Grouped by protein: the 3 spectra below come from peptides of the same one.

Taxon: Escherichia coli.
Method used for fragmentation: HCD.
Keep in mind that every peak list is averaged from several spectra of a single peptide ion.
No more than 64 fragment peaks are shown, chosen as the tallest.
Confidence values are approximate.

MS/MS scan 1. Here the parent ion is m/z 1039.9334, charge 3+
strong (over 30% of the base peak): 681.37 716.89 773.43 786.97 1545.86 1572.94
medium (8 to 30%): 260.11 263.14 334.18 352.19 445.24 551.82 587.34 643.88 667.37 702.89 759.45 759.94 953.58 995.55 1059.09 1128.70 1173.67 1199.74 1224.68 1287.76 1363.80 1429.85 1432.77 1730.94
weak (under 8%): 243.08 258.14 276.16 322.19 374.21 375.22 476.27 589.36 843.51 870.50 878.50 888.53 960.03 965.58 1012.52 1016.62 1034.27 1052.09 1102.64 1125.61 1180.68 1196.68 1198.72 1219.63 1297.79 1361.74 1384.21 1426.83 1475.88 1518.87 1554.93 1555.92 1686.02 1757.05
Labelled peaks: b(2)-NH3 (243.08), y(2)-H2O (258.14), b(2) (260.11), y(2) (276.16), internal HAI (322.19), internal PLY (374.21), y(3) (375.22), internal PLYA (445.24), y(4) (476.27), y(5) (589.36), b(12)^2 (681.37), b(13)^2 (716.89), b(14)^2 (773.43), y(14)^2 (786.97), y(15)^2 (843.51), y(8)-NH3 (870.50), b(16)^2 (878.50), y(26)^3 (953.58), b(17)^2 (960.03), b(18)^2 (995.55), b(9) (1012.52), parent-NH3^3 (1034.27), b(19)^2 (1052.09), y(20)-NH3^2 (1102.64), b(10) (1125.61), y(10) (1128.70), y(21)-NH3^2 (1180.68), a(11) (1196.68), y(11) (1199.74), b(11) (1224.68), y(23)-NH3^2 (1287.76), b(12) (1361.74), y(26)^2 (1429.85), b(13) (1432.77), y(13) (1475.88), b(14) (1545.86), y(14)-H2O (1554.93), y(14)-H2O 13C (1555.92), y(14) (1572.94), y(15) (1686.02), y(16) (1757.05)
Best match: MQPGITLRDLVHAIPLYAIKQGLLTVEK (99%)

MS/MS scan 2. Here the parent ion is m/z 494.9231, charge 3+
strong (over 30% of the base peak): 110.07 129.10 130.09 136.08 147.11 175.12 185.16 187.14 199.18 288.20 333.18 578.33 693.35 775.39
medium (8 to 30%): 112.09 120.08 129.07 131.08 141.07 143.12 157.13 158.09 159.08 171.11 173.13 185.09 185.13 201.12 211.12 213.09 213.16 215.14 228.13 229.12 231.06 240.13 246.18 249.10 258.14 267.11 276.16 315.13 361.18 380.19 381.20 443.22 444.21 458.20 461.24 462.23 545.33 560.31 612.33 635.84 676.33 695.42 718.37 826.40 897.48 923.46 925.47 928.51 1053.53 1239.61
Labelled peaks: Imm-R-NH3 (112.09), y(1)-H2O (129.10), y(1)-NH3 (130.09), y(1) (147.11), a(2) (185.09), b(2) (213.09), y(2)-H2O (258.14), y(2) (276.16), internal QGE (315.13), y(3) (333.18), y(4)-H2O (443.22), y(4)-NH3 (444.21), internal DDAR (458.20), y(4) (461.24), b(9)^2 (462.23), y(5) (560.31), y(11)^2 (578.33), y(12)^2 (635.84), y(13)^2 (693.35), y(7) (718.37), b(9) (923.46), y(9) (928.51)
Best match: PDDARPLSAVQGEK (99%)

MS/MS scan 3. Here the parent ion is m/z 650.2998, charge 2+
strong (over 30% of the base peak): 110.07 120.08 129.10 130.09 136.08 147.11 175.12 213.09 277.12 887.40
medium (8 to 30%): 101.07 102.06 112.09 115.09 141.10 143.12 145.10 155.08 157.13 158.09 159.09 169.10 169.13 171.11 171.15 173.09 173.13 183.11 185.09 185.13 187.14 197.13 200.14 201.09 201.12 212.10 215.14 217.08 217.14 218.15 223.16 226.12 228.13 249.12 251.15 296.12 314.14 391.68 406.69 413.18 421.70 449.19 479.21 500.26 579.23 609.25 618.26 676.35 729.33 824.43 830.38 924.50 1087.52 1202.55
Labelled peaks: Imm-H (110.07), Imm-R-NH3 (112.09), y(1)-NH3 (158.09), y(1) (175.12), a(2) (185.09), b(2) (213.09), b(3)-H2O (296.12), b(3) (314.14), y(8)-H2O^2 (406.69), y(4) (500.26), y(7) (729.33), y(8) (830.38), y(11) (1087.52), y(12) (1202.55)
Best match: PDTVGTGGDSHTR (99%)

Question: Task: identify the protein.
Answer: Aconitate hydratase B (acnB, P36683).

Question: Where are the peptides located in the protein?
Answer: PDTVGTGGDSHTR (489-501), MQPGITLRDLVHAIPLYAIKQGLLTVEK (540-567), PDDARPLSAVQGEK (688-701).

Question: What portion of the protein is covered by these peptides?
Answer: Coverage 6% (55/865 residues).